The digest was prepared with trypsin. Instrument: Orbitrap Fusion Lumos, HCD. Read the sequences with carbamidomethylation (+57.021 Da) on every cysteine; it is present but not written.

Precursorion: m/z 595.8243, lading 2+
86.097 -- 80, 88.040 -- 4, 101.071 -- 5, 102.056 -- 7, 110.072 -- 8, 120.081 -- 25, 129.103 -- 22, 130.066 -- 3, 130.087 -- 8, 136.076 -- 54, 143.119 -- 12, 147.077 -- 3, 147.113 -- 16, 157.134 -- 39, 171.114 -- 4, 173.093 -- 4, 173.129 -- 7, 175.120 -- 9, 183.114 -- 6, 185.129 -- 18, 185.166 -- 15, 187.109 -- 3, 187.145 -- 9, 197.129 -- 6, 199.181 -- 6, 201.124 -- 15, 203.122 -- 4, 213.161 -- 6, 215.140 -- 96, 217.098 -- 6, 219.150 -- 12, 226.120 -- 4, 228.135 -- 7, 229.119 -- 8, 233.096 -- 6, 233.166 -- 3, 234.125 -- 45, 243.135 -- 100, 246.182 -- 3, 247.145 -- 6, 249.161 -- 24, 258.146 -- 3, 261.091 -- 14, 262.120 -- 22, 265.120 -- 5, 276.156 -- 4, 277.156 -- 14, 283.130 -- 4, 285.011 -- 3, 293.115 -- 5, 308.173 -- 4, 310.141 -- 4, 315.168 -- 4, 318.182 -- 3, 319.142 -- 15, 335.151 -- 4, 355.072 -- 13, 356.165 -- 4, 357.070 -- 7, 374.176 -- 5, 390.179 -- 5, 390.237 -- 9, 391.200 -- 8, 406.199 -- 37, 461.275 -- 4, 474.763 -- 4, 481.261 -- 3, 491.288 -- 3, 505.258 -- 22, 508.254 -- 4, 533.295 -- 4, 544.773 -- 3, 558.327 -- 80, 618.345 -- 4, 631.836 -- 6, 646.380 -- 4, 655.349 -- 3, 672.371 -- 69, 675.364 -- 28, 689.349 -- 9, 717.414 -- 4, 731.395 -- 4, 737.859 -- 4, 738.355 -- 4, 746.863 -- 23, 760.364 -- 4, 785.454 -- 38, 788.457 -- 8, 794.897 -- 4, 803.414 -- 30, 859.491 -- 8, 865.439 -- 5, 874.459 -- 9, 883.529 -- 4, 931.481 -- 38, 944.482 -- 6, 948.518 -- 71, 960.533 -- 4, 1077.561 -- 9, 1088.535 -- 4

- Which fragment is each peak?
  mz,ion
147.113,y1
246.182,y2
390.237,y4
461.275,y5
558.327,y6
672.371,y7
785.454,y8
948.518,y9
474.763,y9 2+
1077.561,y10
243.135,b2
406.199,b3
129.103,y1-H2O
130.087,y1-NH3
655.349,y7-NH3
215.140,a2
187.109,int. SV
226.120,int. PAG
228.135,int. LN
249.161,int. YL-CO
265.120,int. EY-CO
277.156,int. YL
293.115,int. EY
315.168,int. AGSV
391.200,int. YLN
86.097,Imm-L/I
102.056,Imm-E
136.076,Imm-Y

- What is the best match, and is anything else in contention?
  LEYLNPAGSVK - 99%
Likely co-fragmented peptide: NFGAQGIGLCR (2+, m/z 596.80): y1 175.120, b2 262.120, b3 319.142, y2 335.151, b4 390.179, y4 505.258, y5 618.345, y6 675.364, y8 874.459, y9 931.481